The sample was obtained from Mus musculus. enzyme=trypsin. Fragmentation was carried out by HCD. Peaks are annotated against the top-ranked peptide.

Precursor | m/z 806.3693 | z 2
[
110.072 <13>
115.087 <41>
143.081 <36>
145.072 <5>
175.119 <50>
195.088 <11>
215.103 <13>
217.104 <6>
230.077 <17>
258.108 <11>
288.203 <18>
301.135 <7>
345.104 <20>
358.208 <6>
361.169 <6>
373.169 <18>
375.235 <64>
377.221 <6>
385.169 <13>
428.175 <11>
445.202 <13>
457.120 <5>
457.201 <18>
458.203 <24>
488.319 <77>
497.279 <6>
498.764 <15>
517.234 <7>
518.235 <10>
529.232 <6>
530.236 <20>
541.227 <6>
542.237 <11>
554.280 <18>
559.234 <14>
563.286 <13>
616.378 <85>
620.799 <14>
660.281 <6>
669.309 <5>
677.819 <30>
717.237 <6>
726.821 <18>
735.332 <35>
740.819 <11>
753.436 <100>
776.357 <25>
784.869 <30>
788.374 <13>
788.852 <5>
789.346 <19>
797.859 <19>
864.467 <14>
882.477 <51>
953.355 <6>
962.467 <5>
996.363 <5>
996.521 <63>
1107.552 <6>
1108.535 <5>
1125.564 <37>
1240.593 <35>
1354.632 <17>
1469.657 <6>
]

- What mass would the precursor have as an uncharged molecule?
  The m/z less the proton mass (1.00728), all multiplied by 2, is 1610.724 Da.

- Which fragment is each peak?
  753.436 [y6], 616.378 [y5], 488.319 [y4], 375.235 [y3], 996.521 [y8], 882.477 [y7], 175.119 [y1], 115.087 [a1], 1125.564 [y9], 143.081 [b1], 735.332 [y12^2], 1240.593 [y10], 677.819 [y11^2], 345.104 [int. DND], 797.859 [parent-NH3^2], 288.203 [y2], 554.280 [y9-H2O^2], 726.821 [y12-NH3^2], 1354.632 [y11], 230.077 [int. DN], 498.764 [y8^2], 864.467 [y7-H2O], 620.799 [y10^2], 563.286 [y9^2], 110.072 [Imm-H], 258.108 [b2], 358.208 [y3-NH3], 1107.552 [y9-H2O], 1469.657 [y12], 377.221 [y6^2], 996.363 [b8], 1108.535 [y9-NH3], 669.309 [y11-NH3^2]

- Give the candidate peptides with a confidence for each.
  {"(+43.01)-VDNDENEHQLSLR": "90%"}